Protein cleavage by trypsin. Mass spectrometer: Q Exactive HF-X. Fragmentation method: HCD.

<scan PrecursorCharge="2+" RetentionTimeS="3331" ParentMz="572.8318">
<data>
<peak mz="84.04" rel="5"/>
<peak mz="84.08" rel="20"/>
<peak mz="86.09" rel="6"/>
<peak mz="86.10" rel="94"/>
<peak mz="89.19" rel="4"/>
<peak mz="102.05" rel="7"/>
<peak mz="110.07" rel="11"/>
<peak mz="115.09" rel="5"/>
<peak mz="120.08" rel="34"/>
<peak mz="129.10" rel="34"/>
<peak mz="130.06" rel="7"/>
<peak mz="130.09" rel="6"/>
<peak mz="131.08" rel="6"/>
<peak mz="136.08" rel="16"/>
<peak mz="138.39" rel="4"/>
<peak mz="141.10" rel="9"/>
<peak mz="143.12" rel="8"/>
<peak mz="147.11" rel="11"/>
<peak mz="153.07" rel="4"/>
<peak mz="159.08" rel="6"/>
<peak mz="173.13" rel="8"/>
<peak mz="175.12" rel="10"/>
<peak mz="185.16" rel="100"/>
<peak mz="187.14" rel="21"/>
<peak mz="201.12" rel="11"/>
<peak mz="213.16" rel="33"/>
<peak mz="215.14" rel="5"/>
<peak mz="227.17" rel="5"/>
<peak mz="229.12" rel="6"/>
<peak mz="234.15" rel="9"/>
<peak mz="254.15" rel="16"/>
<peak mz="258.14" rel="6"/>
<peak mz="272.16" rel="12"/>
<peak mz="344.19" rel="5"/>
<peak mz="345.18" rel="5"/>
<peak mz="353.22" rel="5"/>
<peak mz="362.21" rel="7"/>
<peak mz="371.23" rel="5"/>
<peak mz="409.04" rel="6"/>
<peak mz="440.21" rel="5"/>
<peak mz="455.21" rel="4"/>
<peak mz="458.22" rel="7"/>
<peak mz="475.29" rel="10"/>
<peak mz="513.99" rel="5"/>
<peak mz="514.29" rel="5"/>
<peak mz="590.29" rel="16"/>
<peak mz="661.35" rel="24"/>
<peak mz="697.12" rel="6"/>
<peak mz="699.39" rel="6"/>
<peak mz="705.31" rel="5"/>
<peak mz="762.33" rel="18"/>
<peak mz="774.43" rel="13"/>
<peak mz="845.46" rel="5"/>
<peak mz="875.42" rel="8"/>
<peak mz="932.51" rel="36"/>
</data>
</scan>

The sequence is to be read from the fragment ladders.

Charge 2+ and m/z 572.8318 put the neutral mass of the precursor at 1143.649 Da.

Reading from the C-terminal end, the y series starts at water plus a proton (19.018):
y1 147.11: +128.09 = K
y2 234.15: +87.04 = S
y3 362.21: +128.06 = Q
y4 475.29: +113.08 = L/I
y ion 661.35: +186.06 = a gap that fits W, or A + D, or E + G (order open)
y ion 774.43: +113.08 = L/I
y ion 845.46: +71.03 = A
y ion 932.51: +87.05 = S
From the last y ion to the intact peptide (MH+): 212.15 = a gap that fits L/I + V (order open)

The b series is read from the N-terminus and starts from a proton (1.007):
b2 213.16: +212.15 = a gap that fits L/I + V (order open)
b4 371.23: +158.07 = a gap that fits A + S, or G + T (order open)

So far the sequence reads <gap 212.15>SAL<gap 186.06>LQSK, with masses in place of the unread parts. L stands for leucine or isoleucine, which have the same mass.

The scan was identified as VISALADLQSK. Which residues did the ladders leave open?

The gap of 212.15 is VI, calculated 212.152.
The gap of 186.06 is AD, calculated 186.064.
The whole peptide comes to 1143.650 Da, against 1143.649 measured.

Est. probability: 99%
Identified fragments:
- immonium Q-NH3, 84.04
- immonium K-NH3, 84.08
- immonium L/I, 86.10
- y1-H2O, 129.10
- y1-NH3, 130.09
- y1, 147.11
- internal IS-CO, 173.13
- a2, 185.16
- internal IS, 201.12
- b2, 213.16
- internal DL, 229.12
- y2, 234.15
- y3-H2O, 344.19
- y3-NH3, 345.18
- b4-H2O, 353.22
- y3, 362.21
- b4, 371.23
- y4, 475.29
- y10-H2O++, 514.29
- y6, 661.35
- y7, 774.43
- y8, 845.46
- y9, 932.51
Another precursor seems to contribute: ASLLGDMHFR (2+), giving b2 159.08, y1 175.12, b3 272.16, y5 705.31, y6 762.33, y7 875.42